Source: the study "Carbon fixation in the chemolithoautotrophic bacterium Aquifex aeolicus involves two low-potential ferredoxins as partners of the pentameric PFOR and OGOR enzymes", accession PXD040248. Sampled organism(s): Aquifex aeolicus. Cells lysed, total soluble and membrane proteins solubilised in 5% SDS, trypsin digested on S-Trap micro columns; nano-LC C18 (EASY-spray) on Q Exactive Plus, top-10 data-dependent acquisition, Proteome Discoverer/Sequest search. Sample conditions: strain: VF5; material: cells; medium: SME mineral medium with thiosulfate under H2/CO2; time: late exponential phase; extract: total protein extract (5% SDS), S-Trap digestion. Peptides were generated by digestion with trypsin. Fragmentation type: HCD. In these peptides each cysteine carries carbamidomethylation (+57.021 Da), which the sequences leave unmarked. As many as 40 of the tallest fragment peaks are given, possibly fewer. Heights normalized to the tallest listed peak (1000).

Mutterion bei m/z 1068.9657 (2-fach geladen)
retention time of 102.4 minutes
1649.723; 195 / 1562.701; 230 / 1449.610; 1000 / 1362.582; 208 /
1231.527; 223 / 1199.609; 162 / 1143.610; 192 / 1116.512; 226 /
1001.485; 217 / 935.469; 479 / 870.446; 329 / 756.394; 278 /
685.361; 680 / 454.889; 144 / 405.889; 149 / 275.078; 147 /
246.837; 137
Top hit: GGVNCSISMDDMNAPVNAER
Reliability: good, 90%
Formula: C83H137N27O33S3 | Theoretical neutral mass: 2135.9034 Da | Mass error: +6.3 ppm | Matched intensity: 72% | Bond coverage: 10 of 19 | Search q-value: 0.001 | Protein match: Hydrogenase large subunit (mbhL1, O66895) | Neutral mass: 2135.917 Da | Specificity: one end was not made by the enzyme
Interpreted peaks:
685.361  y6
756.394  y7
870.446  y8
1001.485  y9
1116.512  y10
1231.527  y11
1362.582  y12
1449.610  y13
1562.701  y14
1649.723  y15